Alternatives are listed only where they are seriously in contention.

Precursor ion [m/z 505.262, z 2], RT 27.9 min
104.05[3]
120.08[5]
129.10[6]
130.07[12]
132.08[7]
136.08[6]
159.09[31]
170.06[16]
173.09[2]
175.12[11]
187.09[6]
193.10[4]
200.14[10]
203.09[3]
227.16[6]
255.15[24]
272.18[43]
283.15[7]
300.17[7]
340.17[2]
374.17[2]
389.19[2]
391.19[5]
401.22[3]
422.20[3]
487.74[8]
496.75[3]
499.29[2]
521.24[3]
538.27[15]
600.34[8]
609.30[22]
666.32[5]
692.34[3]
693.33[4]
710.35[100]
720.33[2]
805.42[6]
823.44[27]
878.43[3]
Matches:
1. WLTAFSER [99%]
Molecular formula: C47H68N12O13; Intensity explained: 67%; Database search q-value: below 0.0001; Neutral mass: 1008.509 Da
What each peak is: 120.08 immonium F | 159.09 immonium W | 173.09 TA internal | 175.12 y1+ | 272.18 a2+ | 300.17 b2+ | 374.17 y3-NH3+ | 391.19 y3+ | 401.22 b3+ | 496.75 precursor-NH3++ | 521.24 y4-NH3+ | 538.27 y4+ | 609.30 y5+ | 692.34 y6-H2O+ | 693.33 y6-NH3+ | 710.35 y6+ | 805.42 y7-H2O+ | 823.44 y7+

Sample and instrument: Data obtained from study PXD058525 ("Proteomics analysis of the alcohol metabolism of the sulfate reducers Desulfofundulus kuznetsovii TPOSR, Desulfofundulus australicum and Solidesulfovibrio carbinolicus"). The sample was digested using trypsin. Instrument: Orbitrap Exploris 480; fragmentation: HCD.